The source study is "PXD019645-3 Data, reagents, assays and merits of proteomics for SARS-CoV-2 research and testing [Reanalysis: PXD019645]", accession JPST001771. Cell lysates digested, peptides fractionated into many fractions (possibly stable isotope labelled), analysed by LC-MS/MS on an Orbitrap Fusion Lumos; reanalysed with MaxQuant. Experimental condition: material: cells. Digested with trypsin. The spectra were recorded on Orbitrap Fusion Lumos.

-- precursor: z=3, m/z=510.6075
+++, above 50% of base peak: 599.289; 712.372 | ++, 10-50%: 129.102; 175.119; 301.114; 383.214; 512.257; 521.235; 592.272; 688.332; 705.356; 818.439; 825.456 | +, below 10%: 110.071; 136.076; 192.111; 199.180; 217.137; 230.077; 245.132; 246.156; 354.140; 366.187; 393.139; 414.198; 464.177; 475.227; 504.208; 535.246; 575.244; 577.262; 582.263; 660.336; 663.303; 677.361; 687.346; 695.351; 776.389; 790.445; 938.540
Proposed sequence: KYNDALIISEHAR (99%)
Modified residues: none | Mass error: +0.6 ppm | Matched intensity: 88% | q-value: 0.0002
Ion assignments: y1 +R 175.119, y2 +A 246.156, y3 +H 383.214, y3²⁺ 192.111, y4 +E 512.257, y5 +S 599.289, y6 +I 712.372, y7 +I 825.456, y8 +L 938.540, b4 521.235, b5 +A 592.272, b6 +L 705.356, b7 +I 818.439, y3-NH3 366.187, y5-NH3 582.263, y6-NH3 695.351, b4-NH3 504.208, b5-NH3 575.244, b6-H2O 687.346, b6-NH3 688.332, a6 677.361, a7 790.445, internal-ND 230.077, internal-NDA 301.114, internal-SEH 354.140, internal-YND 393.139, internal-NDAL 414.198, internal-YNDA 464.177, H immonium 110.071, Y immonium 136.076